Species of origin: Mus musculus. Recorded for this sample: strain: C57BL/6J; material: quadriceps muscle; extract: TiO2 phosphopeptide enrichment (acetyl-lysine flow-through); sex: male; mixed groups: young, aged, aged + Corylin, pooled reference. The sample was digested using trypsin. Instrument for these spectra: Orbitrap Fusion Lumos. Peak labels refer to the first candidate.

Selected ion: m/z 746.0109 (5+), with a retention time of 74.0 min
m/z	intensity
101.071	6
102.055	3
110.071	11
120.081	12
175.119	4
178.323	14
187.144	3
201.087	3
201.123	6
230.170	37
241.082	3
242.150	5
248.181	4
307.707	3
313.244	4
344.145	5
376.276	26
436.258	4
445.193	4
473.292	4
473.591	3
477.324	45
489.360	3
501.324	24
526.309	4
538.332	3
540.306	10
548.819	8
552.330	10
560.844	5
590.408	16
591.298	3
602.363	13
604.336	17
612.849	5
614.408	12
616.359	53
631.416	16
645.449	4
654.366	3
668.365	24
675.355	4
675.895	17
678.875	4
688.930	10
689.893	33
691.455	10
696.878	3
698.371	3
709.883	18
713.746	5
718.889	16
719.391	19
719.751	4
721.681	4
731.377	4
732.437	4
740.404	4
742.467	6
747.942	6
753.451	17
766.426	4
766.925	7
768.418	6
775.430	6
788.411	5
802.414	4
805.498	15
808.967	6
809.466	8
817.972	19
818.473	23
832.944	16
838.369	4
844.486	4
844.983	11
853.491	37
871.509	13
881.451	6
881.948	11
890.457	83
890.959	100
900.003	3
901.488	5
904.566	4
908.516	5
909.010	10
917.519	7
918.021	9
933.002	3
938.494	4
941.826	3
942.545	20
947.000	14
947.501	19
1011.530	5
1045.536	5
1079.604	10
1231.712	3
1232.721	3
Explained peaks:
890.96,b(13)++ isotope
890.46,b(13)++
477.32,y(2)+
853.49,y(11)++
230.17,intact tag
376.28,y(1)+
668.37,b(9)++
501.32,b(2)+
818.47,y(10)++ isotope
942.55,b(6)+
817.97,y(10)++
947.50,b(14)++ isotope
719.39,b(10)++ isotope
709.88,b(10)-H2O++
753.45,y(9)++
604.34,b(8)++
631.42,y(7)++
718.89,b(10)++
590.41,y(3)+
832.94,b(12)++
805.50,y(5)+
947.00,b(14)++
871.51,b(5)+
614.41,b(3)+
881.95,b(13)-NH3++
110.07,imm(H)
844.98,y(11)-NH3++
691.46,y(4)+
909.01,y(12)-NH3++
540.31,b(7)++
688.93,y(8)++
1079.60,b(7)+
918.02,y(12)++ isotope
809.47,y(10)-NH3++
917.52,y(12)++
766.93,b(11)-NH3++
101.07,imm(Q)
808.97,y(10)-H2O++
775.43,b(11)++
742.47,b(4)+
881.45,b(13)-H2O++
908.52,y(12)-H2O++
344.15,internal LDD
242.15,internal LQ
473.29,internal DK(+229.16)
844.49,y(11)-H2O++
904.57,y(6)+
731.38,internal EEDK(+229.16)
766.43,b(11)-H2O++
436.26,b(5)++
445.19,internal TLDD
938.49,b(14)-NH3++
102.06,imm(E)
201.09,internal EA
307.71,b(3)++
Best candidate: (+229.16)-K(+72.02)ALQEAHQQTLDDLQAEEDK(+229.16)VNTLTK(+229.16) (confidence 75%); other (confidence 25%)
Measured neutral mass: 3725.018 Da